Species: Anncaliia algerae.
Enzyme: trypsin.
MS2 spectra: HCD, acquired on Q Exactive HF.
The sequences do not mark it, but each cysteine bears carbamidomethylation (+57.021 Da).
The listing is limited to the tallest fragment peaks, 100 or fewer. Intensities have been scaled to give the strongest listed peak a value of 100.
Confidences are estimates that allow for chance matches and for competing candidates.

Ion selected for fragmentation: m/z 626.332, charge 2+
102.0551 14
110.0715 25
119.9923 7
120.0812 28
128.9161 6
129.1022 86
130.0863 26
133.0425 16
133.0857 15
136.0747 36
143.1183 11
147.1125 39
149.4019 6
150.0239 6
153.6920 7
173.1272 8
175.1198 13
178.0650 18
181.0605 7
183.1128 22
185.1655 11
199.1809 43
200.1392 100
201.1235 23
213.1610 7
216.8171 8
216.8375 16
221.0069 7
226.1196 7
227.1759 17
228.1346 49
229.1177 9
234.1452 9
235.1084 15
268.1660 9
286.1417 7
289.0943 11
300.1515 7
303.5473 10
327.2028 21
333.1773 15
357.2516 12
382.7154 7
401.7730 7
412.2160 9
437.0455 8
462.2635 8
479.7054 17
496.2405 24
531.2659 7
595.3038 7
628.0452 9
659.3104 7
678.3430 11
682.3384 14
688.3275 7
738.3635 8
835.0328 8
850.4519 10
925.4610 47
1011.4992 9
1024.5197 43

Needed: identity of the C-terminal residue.
Residue: lysine (K).

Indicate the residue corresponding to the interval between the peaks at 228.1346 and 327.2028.
It works out to 99.0682, which fits valine (V) (residue mass 99.0684).

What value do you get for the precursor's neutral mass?
Mass (neutral) 1250.649 Da, computed as (m/z − 1.00728) × 2.

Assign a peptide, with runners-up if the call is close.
{"NLVSGVSVYGEK": "firm"}

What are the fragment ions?
102.0551,imm E
129.1022,y1-H2O+
130.0863,y1-NH3+
136.0747,imm Y
147.1125,y1+
200.1392,a2+
228.1346,b2+
327.2028,b3+
333.1773,y3+
496.2405,y4+
595.3038,y5+
682.3384,y6+
925.4610,y9+
1024.5197,y10+